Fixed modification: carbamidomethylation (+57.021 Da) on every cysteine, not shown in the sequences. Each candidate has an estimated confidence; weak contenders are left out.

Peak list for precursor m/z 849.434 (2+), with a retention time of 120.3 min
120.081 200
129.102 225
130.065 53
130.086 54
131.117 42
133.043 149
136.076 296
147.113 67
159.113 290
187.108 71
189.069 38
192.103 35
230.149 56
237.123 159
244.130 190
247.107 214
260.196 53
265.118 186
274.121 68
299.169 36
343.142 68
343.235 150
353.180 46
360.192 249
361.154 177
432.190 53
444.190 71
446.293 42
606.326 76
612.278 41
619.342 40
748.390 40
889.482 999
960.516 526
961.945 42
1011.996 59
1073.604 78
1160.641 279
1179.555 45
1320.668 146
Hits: {"YTLCSLAPSVCSVLK": "near certain, 99%"}
Formula: C74H124N18O23S2
Monoisotopic mass: 1696.8528 Da
Source protein: DAF-16/FOXO Controlled, germline Tumor affecting (dct-18, O62277)
Location: 123-137
Organism: Caenorhabditis elegans
Precursor neutral mass: 1696.853 Da
Residues whose order the peaks leave open: Y1-T2, P8-V10, S12-V13
Peak assignments: 889.482 y8+, 960.516 y9+, 136.076 Imm-Y, 159.113 int. SV-CO, 1160.641 y11+, 360.192 b3-H2O+, 129.102 y1-H2O+, 247.107 b2-H2O+, 265.118 b2+, 361.154 int. LCS, 237.123 a2+, 133.043 Imm-C(cam), 1320.668 y12+, 1073.604 y10+, 606.326 y5+, 187.108 int. SV, 444.190 int. PSVC, 343.142 int. LCS-H2O, 274.121 int. LC, 147.113 y1+, 130.086 y1-NH3+, 260.196 y2+, 432.190 int. CSLA, 446.293 y4+

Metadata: The biological material was derived from Caenorhabditis elegans. The study asks how C. elegans encodes a learned salt concentration, and seeks neuronal targets of the kinase PKC-1. Neuron-specific proteins were biotinylated by pan-neuronal TurboID and enriched with streptavidin. Total and phosphopeptide profiles were then compared between pkc-1 loss-of-function mutants and worms expressing gain-of-function pkc-1 pan-neuronally, in triplicate. Young adult worms sonicated in PTS buffer; biotinylated proteins enriched on streptavidin agarose; reduced, alkylated, trypsin digested, detergent removed, C18 desalted. Sample details: material: whole animals, neuronal proteins labelled by TurboID; genotype: pkc-1(nj3) loss of function; pan-neuronal TurboID; time: young adult; extract: streptavidin-enriched proteins, total peptides. Proteolysis was carried out with trypsin. Instrument used: Q Exactive HF. Fragmentation used: HCD.